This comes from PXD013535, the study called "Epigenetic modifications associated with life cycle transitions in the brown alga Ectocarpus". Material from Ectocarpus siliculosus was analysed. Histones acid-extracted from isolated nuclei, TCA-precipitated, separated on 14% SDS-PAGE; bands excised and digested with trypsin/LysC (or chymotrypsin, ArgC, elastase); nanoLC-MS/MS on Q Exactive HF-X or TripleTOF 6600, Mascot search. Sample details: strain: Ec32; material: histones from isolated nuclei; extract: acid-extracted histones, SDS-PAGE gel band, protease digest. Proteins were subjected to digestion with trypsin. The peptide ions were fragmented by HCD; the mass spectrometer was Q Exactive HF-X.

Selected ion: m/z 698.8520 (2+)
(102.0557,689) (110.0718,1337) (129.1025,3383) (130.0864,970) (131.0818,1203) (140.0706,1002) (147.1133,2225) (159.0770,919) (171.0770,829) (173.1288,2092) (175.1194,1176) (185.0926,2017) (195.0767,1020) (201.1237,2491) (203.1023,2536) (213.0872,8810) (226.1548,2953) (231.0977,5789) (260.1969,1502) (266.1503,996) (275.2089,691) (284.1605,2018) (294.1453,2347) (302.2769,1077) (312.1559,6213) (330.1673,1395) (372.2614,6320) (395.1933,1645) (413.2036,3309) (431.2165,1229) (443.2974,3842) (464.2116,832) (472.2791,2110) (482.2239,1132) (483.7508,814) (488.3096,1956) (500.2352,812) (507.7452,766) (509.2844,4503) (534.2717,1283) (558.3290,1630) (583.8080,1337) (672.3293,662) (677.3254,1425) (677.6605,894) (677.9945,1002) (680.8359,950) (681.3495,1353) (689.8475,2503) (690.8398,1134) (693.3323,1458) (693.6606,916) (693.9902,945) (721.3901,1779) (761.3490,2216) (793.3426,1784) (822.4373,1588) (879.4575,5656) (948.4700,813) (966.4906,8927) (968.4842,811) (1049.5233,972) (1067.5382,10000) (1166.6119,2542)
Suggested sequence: ETVTSGTYDAPKK
Probability correct: 0.99
Intensity explained: 68%; Cleavages seen: 11 of 12; Order taken from the database: E1-T2
Peak assignments:
| m/z | ion |
|---|---|
| 102.0557 | a1 |
| 129.1025 | y1-H2O |
| 130.0864 | y1-NH3 |
| 131.0818 | int(GT-CO) |
| 147.1133 | y1 |
| 159.0770 | int(GT) |
| 173.1288 | int(TV-CO) |
| 201.1237 | int(TV) |
| 203.1023 | a2 |
| 213.0872 | b2-H2O |
| 226.1548 | int(PK) |
| 231.0977 | b2 |
| 275.2089 | y2 |
| 312.1559 | b3-H2O |
| 330.1673 | b3 |
| 372.2614 | y3 |
| 413.2036 | b4-H2O |
| 431.2165 | b4 |
| 443.2974 | y4 |
| 483.7508 | y9++ |
| 500.2352 | b5-H2O |
| 534.2717 | y10++ |
| 558.3290 | y5 |
| 583.8080 | y11++ |
| 689.8475 | precursor-H2O++ |
| 721.3901 | y6 |
| 822.4373 | y7 |
| 879.4575 | y8 |
| 966.4906 | y9 |
| 1049.5233 | y10-H2O |
| 1067.5382 | y10 |
| 1166.6119 | y11 |